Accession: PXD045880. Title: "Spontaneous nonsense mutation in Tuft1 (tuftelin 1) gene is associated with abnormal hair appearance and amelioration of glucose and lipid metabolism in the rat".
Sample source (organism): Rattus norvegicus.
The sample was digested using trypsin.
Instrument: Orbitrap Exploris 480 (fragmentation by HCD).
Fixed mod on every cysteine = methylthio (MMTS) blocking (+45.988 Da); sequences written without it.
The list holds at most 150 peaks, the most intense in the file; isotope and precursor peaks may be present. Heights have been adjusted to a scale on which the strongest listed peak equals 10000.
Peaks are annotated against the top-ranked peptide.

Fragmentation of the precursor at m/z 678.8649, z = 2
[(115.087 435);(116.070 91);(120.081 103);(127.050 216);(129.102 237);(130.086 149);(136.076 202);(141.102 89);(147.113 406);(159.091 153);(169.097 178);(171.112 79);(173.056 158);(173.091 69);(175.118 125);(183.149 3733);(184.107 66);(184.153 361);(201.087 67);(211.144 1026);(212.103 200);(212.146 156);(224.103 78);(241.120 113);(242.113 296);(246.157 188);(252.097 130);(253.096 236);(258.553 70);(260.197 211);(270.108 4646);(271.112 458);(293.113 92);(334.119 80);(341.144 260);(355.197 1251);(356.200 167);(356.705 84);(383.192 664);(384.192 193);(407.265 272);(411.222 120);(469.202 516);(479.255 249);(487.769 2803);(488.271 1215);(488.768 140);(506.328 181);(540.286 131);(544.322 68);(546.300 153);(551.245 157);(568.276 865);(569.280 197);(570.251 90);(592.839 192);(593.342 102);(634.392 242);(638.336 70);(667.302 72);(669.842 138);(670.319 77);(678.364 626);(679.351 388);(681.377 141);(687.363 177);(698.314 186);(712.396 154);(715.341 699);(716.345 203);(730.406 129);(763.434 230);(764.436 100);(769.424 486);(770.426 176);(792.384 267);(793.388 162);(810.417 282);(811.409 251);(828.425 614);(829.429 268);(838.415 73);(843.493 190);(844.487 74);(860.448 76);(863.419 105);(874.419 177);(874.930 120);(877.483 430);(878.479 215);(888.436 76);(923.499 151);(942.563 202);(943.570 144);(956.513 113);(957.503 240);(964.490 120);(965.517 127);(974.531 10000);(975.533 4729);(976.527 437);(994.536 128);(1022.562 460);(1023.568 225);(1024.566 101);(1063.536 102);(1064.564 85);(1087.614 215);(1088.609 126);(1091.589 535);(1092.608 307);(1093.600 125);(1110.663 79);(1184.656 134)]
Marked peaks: 147.11 = y1+ +K | 260.20 = y2+ +I | 407.27 = y3+ +F | 506.33 = y4+ +V | 634.39 = y5+ +Q | 763.43 = y6+ +E | 877.48 = y7+ +N | 974.53 = y8+ +P | 487.77 = y8++ | 1087.61 = y9+ +I | 592.84 = y10++ +P | 173.06 = b2+ +GD | 270.11 = b3+ +P | 383.19 = b4+ +I | 129.10 = y1-H2O+ | 130.09 = y1-NH3+ | 860.45 = y7-NH3+ | 956.51 = y8-H2O+ | 957.50 = y8-NH3+ | 479.26 = y8-NH3++ | 252.10 = b3-H2O+ | 242.11 = a3+ | 355.20 = a4+ | 183.15 = int. PI-CO | 184.11 = int. PN-CO | 211.14 = int. PI | 212.10 = int. PN | 341.14 = int. PNE | 469.20 = int. PNEQ | 568.28 = int. PNEQV | 715.34 = int. PNEQVF | 120.08 = imm. F | 184.15 = int. PI-CO M+1 | 212.15 = int. PI M+1 | 271.11 = b3+ M+1 | 356.20 = a4+ M+1 | 384.19 = b4+ M+1 | 488.27 = y8++ M+1 | 488.77 = y8++ M+2 | 569.28 = int. PNEQV M+1 | 593.34 = y10++ M+1 | 716.35 = int. PNEQVF M+1 | 764.44 = y6+ M+1 | 878.48 = y7+ M+1 | 975.53 = y8+ M+1 | 1088.61 = y9+ M+1
Peptide candidates:
* GDPIPNEQVFIK 0.99
Calculated monoisotopic mass: 1355.7085 Da
Explained intensity: 76%
Bonds covered: 10 of 11
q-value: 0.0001
Order taken from the database: G1-D2